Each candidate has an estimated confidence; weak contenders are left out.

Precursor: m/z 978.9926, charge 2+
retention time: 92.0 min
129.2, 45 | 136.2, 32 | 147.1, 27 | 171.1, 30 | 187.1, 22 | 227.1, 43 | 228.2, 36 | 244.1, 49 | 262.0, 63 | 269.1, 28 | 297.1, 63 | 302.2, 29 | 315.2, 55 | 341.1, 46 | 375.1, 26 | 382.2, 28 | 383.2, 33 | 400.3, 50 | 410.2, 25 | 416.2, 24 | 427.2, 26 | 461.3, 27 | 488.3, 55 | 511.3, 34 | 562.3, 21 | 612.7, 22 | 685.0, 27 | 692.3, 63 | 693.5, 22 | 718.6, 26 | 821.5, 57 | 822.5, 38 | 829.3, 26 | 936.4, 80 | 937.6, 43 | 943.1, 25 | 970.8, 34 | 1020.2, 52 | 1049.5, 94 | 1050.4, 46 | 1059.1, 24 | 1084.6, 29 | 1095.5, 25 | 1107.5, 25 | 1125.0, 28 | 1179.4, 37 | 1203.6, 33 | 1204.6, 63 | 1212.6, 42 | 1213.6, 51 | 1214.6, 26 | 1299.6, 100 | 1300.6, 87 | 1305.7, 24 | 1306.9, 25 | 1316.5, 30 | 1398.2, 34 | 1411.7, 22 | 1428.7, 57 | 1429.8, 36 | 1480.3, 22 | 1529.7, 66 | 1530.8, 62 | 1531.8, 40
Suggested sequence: LGGSLTESYLDEGFLLDK 0.99
Calculated mass: 1955.9728 Da; Error: -1.1 ppm; Backbone bonds with an ion: 14 of 17; From protein: T-complex protein 1 subunit beta (cct2.L, A0A1L8GYM0); Location: 205-222; Organism: Xenopus laevis; Observed mass: 1955.971 Da; Stretches of unproven order: L1-G2, G3-S4, G13-F14
Assignments: [(1299.6, "y11"), (1049.5, "y9"), (1300.6, "y11 M+1"), (936.4, "y8"), (1529.7, "y13"), (297.1, "b4-H2O"), (692.3, "y6"), (262.0, "y2"), (1530.8, "y13 M+1"), (1428.7, "y12"), (821.5, "y7"), (315.2, "b4"), (488.3, "y4"), (400.3, "a5"), (1050.4, "y9 M+1"), (129.2, "y1-H2O"), (1212.6, "y10"), (822.5, "y7 M+1"), (1429.8, "y12 M+1"), (511.3, "b6-H2O"), (136.2, "Imm-Y"), (171.1, "b2"), (147.1, "y1"), (375.1, "y3"), (410.2, "b5-H2O"), (1411.7, "y12-NH3")]

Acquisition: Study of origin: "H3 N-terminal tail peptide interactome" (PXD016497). Sample organism: Xenopus laevis. Sample conditions: material: egg extract; extract: biotinylated H3.3 N-terminal tail peptide pull-down, streptavidin beads. Digestion of the proteins employed trypsin. Instrument and fragmentation method: Orbitrap Fusion, HCD. Low-resolution MS/MS; allow 0.5 m/z on fragment masses.